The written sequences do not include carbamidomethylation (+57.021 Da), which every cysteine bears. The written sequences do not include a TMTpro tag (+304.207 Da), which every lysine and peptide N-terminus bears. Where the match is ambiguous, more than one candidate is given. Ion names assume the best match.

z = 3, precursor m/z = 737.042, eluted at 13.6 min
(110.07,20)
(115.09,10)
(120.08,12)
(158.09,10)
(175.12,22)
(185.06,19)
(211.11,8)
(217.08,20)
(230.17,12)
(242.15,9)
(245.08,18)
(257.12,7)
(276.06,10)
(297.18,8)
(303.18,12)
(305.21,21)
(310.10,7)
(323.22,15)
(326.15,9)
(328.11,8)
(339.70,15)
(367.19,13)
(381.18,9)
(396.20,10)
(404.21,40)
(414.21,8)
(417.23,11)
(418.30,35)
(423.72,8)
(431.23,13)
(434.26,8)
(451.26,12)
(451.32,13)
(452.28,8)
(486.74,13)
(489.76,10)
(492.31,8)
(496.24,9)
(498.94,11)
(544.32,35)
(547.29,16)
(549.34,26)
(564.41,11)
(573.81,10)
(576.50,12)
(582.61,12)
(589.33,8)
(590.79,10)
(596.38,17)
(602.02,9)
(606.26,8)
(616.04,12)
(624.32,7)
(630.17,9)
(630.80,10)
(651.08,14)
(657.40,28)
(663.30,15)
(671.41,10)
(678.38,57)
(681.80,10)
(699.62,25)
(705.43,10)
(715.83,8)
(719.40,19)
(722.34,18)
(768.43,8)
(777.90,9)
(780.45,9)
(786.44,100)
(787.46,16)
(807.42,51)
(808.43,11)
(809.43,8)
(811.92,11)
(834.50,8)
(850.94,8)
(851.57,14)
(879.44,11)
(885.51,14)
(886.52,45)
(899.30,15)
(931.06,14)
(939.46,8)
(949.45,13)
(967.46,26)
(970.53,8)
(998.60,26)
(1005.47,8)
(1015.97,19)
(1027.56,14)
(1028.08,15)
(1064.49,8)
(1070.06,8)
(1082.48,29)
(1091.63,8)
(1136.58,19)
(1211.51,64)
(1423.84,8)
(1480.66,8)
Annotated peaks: 175.12 [y1] | 303.18 [y2] | 431.23 [y3] | 544.32 [y4] | 657.40 [y5] | 786.44 [y6] | 885.51 [y7] | 998.60 [y8] | 418.30 [b1] | 549.34 [b2] | 678.38 [b3] | 807.42 [b4] | 967.46 [b5] | 1082.48 [b6] | 1211.51 [b7] | 158.09 [y1-NH3] | 414.21 [y3-NH3] | 768.43 [y6-H2O] | 434.26 [y7-H2O^2] | 949.45 [b5-H2O] | 1064.49 [b6-H2O] | 939.46 [a5] | 305.21 [tag ion]
Candidates:
  LMEECDELVEIIQQR, 99%
PTMs: only the fixed ones; Chemical formula: C87[13C]7H158N22[15N]2O32S2; Calculated mass: 2208.1091 Da; Intensity explained: 39%; Bond coverage: 14 of 14; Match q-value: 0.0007; Precursor neutral mass: 2208.104 Da; Order not fixed by the main ion series: none

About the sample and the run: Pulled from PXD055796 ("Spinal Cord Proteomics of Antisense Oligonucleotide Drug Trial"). This sample is of Homo sapiens origin. Recorded for this sample: run type: fraction series; material: spinal cord tissue; extract: high-pH reversed-phase peptide fraction; fraction: 54. The proteins underwent trypsin digestion. Instrument: Orbitrap Astral, HCD.